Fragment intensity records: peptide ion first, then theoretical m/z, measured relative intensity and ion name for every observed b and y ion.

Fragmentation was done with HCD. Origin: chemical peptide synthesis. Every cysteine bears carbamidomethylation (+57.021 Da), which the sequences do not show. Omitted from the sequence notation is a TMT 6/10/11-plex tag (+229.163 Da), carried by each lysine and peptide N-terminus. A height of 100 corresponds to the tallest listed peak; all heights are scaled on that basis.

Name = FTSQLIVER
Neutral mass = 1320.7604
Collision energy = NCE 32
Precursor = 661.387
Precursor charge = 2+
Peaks
- 175.1190 = 100 [y1]
- 304.1616 = 6 [y2]
- 377.2386 = 30 [b1]
- 403.2299 = 9 [y3]
- 478.2863 = 13 [b2]
- 516.3140 = 6 [y4]
- 565.3184 = 8 [b3]
- 629.3981 = 9 [y5]
- 693.3769 = 49 [b4]
- 757.4567 = 7 [y6]
- 806.4610 = 73 [b5]
- 844.4887 = 18 [y7]
- 919.5450 = 50 [b6]
- 945.5364 = 41 [y8]
- 1018.6135 = 25 [b7]
- 1147.6560 = 36 [b8]

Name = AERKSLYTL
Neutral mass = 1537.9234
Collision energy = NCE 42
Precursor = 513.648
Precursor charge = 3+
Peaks
- 132.1019 = 69 [y1]
- 233.1496 = 100 [y2]
- 293.6791 = 31 [b3++]
- 301.2073 = 38 [b1]
- 430.2499 = 62 [b2]
- 472.3081 = 27 [b4++]
- 515.8241 = 15 [b5++]
- 555.3477 = 54 [y7++]
- 572.3661 = 31 [b6++]
- 586.3510 = 19 [b3]
- 619.8690 = 12 [y8++]
- 653.8978 = 15 [b7++]

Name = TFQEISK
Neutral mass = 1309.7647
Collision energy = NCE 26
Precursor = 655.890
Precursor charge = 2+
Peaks
- 331.2179 = 88 [b1]
- 376.2757 = 94 [y1]
- 463.3078 = 100 [y2]
- 478.2863 = 50 [b2]
- 576.3918 = 77 [y3]
- 606.3448 = 57 [b3]
- 705.4344 = 55 [y4]
- 735.3875 = 99 [b4]
- 833.4930 = 59 [y5]
- 848.4716 = 56 [b5]
- 935.5035 = 31 [b6]
- 980.5614 = 89 [y6]